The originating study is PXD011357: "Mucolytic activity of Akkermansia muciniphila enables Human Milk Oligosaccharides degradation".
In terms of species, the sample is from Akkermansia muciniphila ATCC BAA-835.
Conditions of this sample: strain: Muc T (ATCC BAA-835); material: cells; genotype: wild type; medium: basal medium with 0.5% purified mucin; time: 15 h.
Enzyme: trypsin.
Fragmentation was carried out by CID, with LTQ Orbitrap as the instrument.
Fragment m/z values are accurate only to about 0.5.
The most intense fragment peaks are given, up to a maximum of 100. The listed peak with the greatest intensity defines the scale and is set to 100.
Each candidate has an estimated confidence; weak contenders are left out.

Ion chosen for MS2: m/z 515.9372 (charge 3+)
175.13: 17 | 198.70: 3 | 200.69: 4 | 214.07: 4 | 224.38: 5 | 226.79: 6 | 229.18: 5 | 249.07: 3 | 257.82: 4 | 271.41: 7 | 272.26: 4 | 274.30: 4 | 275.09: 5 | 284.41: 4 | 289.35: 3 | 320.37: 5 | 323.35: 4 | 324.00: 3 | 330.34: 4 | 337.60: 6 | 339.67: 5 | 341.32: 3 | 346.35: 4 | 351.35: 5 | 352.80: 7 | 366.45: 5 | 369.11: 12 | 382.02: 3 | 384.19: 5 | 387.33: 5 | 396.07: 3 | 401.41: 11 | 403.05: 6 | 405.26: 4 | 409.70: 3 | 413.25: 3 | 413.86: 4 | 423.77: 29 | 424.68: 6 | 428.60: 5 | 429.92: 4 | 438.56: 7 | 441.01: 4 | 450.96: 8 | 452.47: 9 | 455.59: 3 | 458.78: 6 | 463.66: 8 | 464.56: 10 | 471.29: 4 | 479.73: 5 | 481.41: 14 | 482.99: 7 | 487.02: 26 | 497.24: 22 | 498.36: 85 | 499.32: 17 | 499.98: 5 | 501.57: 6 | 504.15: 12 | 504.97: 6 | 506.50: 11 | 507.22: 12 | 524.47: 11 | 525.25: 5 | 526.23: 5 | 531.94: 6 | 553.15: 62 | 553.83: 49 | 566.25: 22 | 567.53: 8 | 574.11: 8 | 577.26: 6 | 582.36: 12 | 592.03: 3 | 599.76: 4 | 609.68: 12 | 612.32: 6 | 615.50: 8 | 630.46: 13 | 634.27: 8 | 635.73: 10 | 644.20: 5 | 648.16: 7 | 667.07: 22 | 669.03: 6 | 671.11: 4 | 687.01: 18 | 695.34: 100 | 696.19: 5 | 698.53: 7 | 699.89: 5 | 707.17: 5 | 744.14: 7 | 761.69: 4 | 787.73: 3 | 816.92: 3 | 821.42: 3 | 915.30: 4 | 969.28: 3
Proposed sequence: GVGNLGLNPFNC[Carbamidomethyl]KR
Certainty: secure, 99%
Other possibilities: n/a
Modifications: carbamidomethylation on C12; Formula: C66H108N22O19S; Calculated monoisotopic mass: 1544.7882 Da; Explained intensity: 35%; Bond coverage: 9 of 13; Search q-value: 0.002; Protein match: Branched-chain-amino-acid aminotransferase (ilvE, B2UQ25); Species: Akkermansia muciniphila; Neutral mass: 1544.790 Da; Residues the ladder does not order: L7-N8, P9-F10, N11-K13
Peak annotations: 175.13 is y1, 577.26 is y4, 821.42 is y6, 553.15 is y9(2+), 609.68 is y10(2+), 667.07 is y11(2+), 695.34 is y12(2+), 497.24 is y13(3+), 214.07 is b3, 498.36 is b6, 499.32 is b6 iso1